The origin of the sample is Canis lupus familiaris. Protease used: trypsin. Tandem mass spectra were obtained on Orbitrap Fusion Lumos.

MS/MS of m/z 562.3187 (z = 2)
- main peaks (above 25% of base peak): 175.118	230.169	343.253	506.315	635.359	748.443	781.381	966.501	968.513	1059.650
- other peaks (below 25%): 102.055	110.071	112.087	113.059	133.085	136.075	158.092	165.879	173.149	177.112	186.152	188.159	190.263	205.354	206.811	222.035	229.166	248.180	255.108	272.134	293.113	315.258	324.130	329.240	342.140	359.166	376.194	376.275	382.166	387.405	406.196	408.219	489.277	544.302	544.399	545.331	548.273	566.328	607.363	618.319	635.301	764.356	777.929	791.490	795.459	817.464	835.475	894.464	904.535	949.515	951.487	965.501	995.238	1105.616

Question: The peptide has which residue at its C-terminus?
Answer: R, that is, arginine.

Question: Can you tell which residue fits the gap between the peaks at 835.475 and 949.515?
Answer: Between the peaks lies a gap of 114.040, matching asparagine (N), for which the residue mass is 114.043.

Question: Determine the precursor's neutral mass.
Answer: M = (m/z − 1.00728) × 2 = 1122.623 Da.

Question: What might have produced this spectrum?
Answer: [+229.1629]-IYEISNR (0.99)

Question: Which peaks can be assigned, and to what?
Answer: 102.055 (imm(E)), 112.087 (imm(R-NH3)), 136.075 (imm(Y)), 158.092 (y1-NH3), 175.118 (y1), 230.169 (whole tag), 272.134 (y2-NH3), 293.113 (int(YE)), 315.258 (a1), 343.253 (b1), 359.166 (y3-NH3), 376.194 (y3), 406.196 (int(YEI)), 489.277 (y4), 506.315 (b2), 607.363 (a3), 618.319 (y5), 635.359 (b3), 748.443 (b4), 764.356 (y6-NH3), 781.381 (y6), 817.464 (b5-H2O), 835.475 (b5), 949.515 (b6)

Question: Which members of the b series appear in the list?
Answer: b1, b2, b3, b4, b5 and b6.

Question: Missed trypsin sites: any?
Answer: Zero.